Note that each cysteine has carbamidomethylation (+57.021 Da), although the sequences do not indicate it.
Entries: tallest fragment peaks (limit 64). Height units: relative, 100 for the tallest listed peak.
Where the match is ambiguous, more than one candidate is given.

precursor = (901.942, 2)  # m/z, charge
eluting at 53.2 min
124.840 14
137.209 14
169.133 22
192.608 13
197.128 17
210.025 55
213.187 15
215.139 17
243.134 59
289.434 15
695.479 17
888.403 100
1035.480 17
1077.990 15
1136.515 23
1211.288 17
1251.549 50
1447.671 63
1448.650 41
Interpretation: LEIPVDTFPSGEDVER
P(correct): 0.90
PTMs: none
Chemical formula: C79H123N19O29
Calculated monoisotopic mass: 1801.8734 Da
Share of listed intensity explained: 63%
Observed mass: 1801.869 Da
Interpreted peaks:
124.840 14 <?>
137.209 14 <?>
169.133 22 <internal PV-CO>
192.608 13 <?>
197.128 17 <internal PV>
210.025 55 <?>
213.187 15 <?>
215.139 17 <a2>
243.134 59 <b2>
289.434 15 <?>
695.479 17 <?>
888.403 100 <y8>
1035.480 17 <y9>
1077.990 15 <?>
1136.515 23 <y10>
1211.288 17 <?>
1251.549 50 <y11>
1447.671 63 <y13>
1448.650 41 <?>

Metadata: Peptides were generated by digestion with trypsin. These are HCD spectra acquired on Q Exactive.